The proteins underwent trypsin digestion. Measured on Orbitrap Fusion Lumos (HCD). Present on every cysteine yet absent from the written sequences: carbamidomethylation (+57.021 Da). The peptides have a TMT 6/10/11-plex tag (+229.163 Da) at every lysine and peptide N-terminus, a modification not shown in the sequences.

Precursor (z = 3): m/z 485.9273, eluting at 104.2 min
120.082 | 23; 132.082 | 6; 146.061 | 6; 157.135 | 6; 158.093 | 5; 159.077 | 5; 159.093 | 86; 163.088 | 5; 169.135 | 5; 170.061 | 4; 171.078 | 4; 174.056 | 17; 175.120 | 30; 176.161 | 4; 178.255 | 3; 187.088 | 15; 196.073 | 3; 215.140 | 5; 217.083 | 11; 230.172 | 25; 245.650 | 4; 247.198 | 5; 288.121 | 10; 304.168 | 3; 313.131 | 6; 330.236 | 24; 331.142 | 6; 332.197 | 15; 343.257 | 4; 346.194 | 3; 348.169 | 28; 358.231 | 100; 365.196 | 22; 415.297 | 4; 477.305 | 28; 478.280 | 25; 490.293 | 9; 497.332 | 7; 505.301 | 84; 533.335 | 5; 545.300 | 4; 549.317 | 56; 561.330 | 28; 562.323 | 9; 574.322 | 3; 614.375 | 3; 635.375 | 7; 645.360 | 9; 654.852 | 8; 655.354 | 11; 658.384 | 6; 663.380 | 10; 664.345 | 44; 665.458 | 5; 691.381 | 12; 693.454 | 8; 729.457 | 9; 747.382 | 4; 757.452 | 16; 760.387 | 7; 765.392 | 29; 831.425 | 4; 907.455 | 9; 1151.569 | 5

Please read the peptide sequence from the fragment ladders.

The precursor's neutral mass is 1454.760 Da, given m/z 485.9273 and charge 3+.

Stepping through the y ions from the C-terminus, beginning from water plus a proton (19.018):
y1 175.120: +156.102 = R
y2 365.196: +190.076 = W(+3.99)
y3 478.280: +113.084 = L/I
y4 549.317: +71.037 = A
y5 664.345: +115.028 = D
y6 765.392: +101.047 = T
MH+ minus the last y ion: 690.38 = an unread stretch

We read the b series from the N-terminus, starting from a proton (1.007):
b1 358.231: +357.224 = Q with the terminal +229.16
b2 505.301: +147.070 = F
b3 691.381: +186.080 = W
b5 907.455: +216.074 = a mass that would fit D + T, or E + S

The matched sequence, QFWTDAIW(kyn)R, has a theoretical mass of 1454.751 Da. The steps do not tell L from I, so the letters chosen there are not shown by the ladders.

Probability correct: 90%
Annotated peaks: 175.12 = y1, 365.20 = y2, 478.28 = y3, 549.32 = y4, 664.35 = y5, 765.39 = y6, 358.23 = b1, 505.30 = b2, 691.38 = b3, 907.46 = b5, 158.09 = y1-NH3, 348.17 = y2-NH3, 747.38 = y6-H2O, 330.24 = a1, 477.31 = a2, 663.38 = a3, 217.08 = int. TD, 288.12 = int. TDA, 304.17 = int. IW(kyn), 120.08 = imm(F), 159.09 = imm(W), 230.17 = intact tag